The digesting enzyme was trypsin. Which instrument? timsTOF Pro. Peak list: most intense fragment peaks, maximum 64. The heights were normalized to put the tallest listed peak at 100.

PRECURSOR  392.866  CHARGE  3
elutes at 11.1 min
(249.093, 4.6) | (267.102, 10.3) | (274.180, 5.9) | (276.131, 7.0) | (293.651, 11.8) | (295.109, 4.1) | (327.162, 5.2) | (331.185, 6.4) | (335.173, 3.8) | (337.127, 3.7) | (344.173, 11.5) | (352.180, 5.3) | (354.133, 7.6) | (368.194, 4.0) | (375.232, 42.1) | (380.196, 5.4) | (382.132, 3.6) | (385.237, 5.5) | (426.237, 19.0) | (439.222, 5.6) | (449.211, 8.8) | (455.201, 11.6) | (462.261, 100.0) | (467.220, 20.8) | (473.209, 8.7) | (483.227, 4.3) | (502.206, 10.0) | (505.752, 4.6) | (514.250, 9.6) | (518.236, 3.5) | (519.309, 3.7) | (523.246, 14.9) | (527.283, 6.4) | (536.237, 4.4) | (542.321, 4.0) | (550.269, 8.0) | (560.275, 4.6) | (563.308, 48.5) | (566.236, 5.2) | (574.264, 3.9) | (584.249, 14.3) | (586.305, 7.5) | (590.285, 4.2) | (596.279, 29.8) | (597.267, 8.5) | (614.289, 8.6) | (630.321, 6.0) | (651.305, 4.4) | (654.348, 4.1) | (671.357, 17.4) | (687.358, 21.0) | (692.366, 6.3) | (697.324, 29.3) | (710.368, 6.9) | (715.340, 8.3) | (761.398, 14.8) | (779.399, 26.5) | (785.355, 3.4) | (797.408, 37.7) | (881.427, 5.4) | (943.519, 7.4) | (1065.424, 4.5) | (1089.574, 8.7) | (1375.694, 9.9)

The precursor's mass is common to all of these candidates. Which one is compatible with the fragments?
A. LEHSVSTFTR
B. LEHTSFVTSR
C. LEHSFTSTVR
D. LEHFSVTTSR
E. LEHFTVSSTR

Candidate C, LEHSFTSTVR.

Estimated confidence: 0.99
Assignments: 462.261 y4+, 563.308 y5+, 375.232 y3+, 797.408 y7+, 596.279 b5-H2O+, 697.324 b6-H2O+, 779.399 y7-H2O+, 467.220 b4+, 523.246 y9-H2O++, 449.211 b4-H2O+, 473.209 internal HSFT, 614.289 b5+, 715.340 b6+, 710.368 y6+, 692.366 y6-H2O+, 274.180 y2+, 380.196 b3+